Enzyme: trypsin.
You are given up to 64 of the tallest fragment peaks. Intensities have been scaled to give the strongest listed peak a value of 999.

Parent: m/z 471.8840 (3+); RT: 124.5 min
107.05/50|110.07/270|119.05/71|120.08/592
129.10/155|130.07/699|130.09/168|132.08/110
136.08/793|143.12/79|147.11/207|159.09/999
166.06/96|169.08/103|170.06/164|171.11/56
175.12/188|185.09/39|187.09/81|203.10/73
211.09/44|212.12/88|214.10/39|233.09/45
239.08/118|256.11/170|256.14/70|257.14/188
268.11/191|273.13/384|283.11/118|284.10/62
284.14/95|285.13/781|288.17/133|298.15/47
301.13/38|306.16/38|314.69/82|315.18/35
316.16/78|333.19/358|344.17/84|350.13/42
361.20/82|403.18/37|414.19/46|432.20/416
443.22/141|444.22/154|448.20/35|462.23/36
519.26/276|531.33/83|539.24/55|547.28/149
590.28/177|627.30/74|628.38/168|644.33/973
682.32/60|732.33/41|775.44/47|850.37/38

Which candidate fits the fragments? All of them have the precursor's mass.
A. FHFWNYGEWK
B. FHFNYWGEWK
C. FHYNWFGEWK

A: FHFWNYGEWK. b and y ions matched: 9 for A, 7 for B and 6 for C.

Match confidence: confident, 99%
Fragment annotation:
  110.07 immonium H
  120.08 immonium F
  129.10 y1-H2O
  130.09 y1-NH3
  136.08 immonium Y
  147.11 y1
  159.09 immonium W
  257.14 a2
  273.13 internal WN-CO
  285.13 b2
  301.13 internal WN
  315.18 y2-H2O
  316.16 y2-NH3
  333.19 y2
  350.13 internal YGE
  414.19 b3-H2O
  432.20 b3
  444.22 y3-H2O
  448.20 b6²⁺
  462.23 y3
  519.26 y4
  682.32 y5
  732.33 b5